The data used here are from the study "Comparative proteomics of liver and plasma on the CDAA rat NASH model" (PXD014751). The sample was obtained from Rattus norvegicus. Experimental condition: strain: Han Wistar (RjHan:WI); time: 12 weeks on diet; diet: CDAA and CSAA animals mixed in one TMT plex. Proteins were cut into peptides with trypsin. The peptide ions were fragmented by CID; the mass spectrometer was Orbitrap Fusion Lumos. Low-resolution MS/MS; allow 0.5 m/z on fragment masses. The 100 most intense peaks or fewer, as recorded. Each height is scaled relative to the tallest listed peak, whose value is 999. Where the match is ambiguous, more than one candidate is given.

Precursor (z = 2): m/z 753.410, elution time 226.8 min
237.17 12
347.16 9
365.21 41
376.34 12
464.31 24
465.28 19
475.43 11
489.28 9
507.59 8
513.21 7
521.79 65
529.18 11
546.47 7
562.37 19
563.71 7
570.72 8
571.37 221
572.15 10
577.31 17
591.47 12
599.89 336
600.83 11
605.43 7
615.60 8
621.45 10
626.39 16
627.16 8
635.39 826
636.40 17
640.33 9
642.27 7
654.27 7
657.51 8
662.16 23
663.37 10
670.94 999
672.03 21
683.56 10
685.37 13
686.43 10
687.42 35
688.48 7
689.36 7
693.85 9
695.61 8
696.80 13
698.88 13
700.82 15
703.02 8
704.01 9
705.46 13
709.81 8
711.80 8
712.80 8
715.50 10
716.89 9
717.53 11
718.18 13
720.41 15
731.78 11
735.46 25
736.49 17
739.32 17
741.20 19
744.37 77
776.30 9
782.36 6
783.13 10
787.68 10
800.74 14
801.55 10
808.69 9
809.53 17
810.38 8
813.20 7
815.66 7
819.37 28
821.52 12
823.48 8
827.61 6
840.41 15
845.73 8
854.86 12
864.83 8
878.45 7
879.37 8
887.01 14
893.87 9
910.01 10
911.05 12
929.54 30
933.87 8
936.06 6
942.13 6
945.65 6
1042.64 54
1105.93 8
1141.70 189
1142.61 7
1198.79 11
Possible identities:
  [TMT6plex]-ENTLNQLVGAAF: 90%
Calculated mass: 1504.8088 Da
Backbone bonds with an ion: 4 of 11
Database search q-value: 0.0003
Species: Rattus norvegicus
Cleavage: one end was not made by the enzyme
Peak annotations: 365.21 y4, 464.31 y5, 571.37 b8^2, 687.42 b4, 688.48 b4 isotope, 744.37 parent-H2O^2, 819.37 y8, 929.54 b6, 1042.64 b7, 1141.70 b8, 1142.61 b8 isotope